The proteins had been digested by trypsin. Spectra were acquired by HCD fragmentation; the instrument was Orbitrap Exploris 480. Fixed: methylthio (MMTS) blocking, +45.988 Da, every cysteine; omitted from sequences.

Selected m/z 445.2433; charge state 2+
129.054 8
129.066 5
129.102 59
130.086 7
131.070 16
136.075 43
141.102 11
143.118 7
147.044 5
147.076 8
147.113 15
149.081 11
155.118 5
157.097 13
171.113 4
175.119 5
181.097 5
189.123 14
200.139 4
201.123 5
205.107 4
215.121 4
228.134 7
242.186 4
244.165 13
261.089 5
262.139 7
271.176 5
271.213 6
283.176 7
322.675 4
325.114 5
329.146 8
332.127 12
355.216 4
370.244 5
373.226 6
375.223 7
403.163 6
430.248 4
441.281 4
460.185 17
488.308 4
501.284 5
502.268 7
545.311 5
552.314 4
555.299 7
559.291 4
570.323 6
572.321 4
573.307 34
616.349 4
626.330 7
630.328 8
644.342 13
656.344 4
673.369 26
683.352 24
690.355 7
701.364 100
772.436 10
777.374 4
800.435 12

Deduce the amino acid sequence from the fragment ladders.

Given a precursor m/z of 445.2433 and a charge of 2+, the neutral mass equals 888.472 Da.

b ions: N-terminus first, starting mass one proton (1.007):
b2 242.186: +241.179 = a mass that would fit K + L/I
b3 373.226: +131.040 = M
b4 502.268: +129.042 = E
b5 573.307: +71.039 = A
b6 644.342: +71.035 = A
b7 701.364: +57.022 = G
b8 800.435: +99.071 = V
What remains between the final b ion and the whole peptide (MH+, less water)? 71.03 = A

These steps get as far as (241.179 Da)MEAAGVA, leaving the gaps open.

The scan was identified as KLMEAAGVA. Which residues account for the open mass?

The gap of 241.179 is KL, calculated 241.179.
The whole peptide comes to 888.474 Da, against 888.472 measured.

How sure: very strong
Peak annotations: 171.113 [y(2)-18]; 189.123 [y(2)]; 228.134 [y(3)-18]; 242.186 [b(2)]; 322.675 [b(6)^2]; 329.146 [EAAG internal]; 332.127 [MEA internal]; 355.216 [b(3)-18]; 373.226 [b(3)]; 403.163 [MEAA internal]; 502.268 [b(4)]; 545.311 [a(5)]; 555.299 [b(5)-18]; 573.307 [b(5)]; 616.349 [a(6)]; 626.330 [b(6)-18]; 644.342 [b(6)]; 673.369 [a(7)]; 683.352 [b(7)-18]; 701.364 [b(7)]; 772.436 [a(8)]; 800.435 [b(8)]